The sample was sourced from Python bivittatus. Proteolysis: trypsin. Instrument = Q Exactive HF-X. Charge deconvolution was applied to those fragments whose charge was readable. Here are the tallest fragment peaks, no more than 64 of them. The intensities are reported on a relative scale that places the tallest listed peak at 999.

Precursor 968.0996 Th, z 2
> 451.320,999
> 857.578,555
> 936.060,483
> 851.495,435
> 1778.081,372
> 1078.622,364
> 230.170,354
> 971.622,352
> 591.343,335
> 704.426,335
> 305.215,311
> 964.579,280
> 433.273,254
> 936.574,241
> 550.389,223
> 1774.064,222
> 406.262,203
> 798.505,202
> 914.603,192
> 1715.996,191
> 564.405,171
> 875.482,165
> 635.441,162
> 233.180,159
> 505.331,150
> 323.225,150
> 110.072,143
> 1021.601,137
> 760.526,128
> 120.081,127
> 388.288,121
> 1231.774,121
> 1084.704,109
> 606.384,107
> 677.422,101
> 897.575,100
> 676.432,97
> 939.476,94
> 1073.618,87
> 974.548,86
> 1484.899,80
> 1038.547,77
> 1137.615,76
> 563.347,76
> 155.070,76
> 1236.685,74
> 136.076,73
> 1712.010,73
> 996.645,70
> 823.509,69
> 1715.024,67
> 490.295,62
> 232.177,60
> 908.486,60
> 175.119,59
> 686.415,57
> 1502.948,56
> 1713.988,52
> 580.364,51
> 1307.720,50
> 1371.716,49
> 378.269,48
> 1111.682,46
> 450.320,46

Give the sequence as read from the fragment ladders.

With a charge of 2+, the precursor at m/z 968.0996 amounts to 1934.185 Da as a neutral molecule.

y series, C-terminal end first, starting from the mass of water plus a proton (19.018):
y1 451.320: +432.302 = K(+304.21)
y2 550.389: +99.069 = V
y4 760.526: +210.137 = tentatively L/I + P, order unknown
y5 857.578: +97.052 = P
y6 914.603: +57.025 = G
y7 971.622: +57.019 = G
y8 1084.704: +113.082 = L/I
y9 1231.774: +147.070 = F
Delta mass, final y ion to intact peptide (MH+): 703.42 = an unassigned stretch

Start at 1.007 (a proton) and follow the b series from the N-terminus:
b1 433.273: +432.266 = Q with the terminal +304.21
b2 490.295: +57.022 = G
b3 591.343: +101.048 = T
b4 704.426: +113.083 = L/I
b5 851.495: +147.069 = F
b6 964.579: +113.084 = L/I
b7 1021.601: +57.022 = G
b8 1078.622: +57.021 = G

Sequence with mass gaps: (+304.21)-QGTLFLGGP<gap 210.137>VK(+304.21). L stands for leucine or isoleucine, which have the same mass.

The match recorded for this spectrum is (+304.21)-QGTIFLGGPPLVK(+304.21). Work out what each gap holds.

210.137 = PL (calculated 210.137)
The peptide's calculated mass is 1934.185 Da.

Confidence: 99%
What each peak is:
- imm F, 120.081
- cleaved tag, 305.215
- b1, 433.273
- y1, 451.320
- b2, 490.295
- y2, 550.389
- a3, 563.347
- b3, 591.343
- a4, 676.432
- b4-H2O, 686.415
- b4, 704.426
- y4, 760.526
- b5, 851.495
- y5, 857.578
- y6-NH3, 897.575
- y6, 914.603
- b6, 964.579
- y7, 971.622
- b7, 1021.601
- b8, 1078.622
- y8, 1084.704
- y9, 1231.774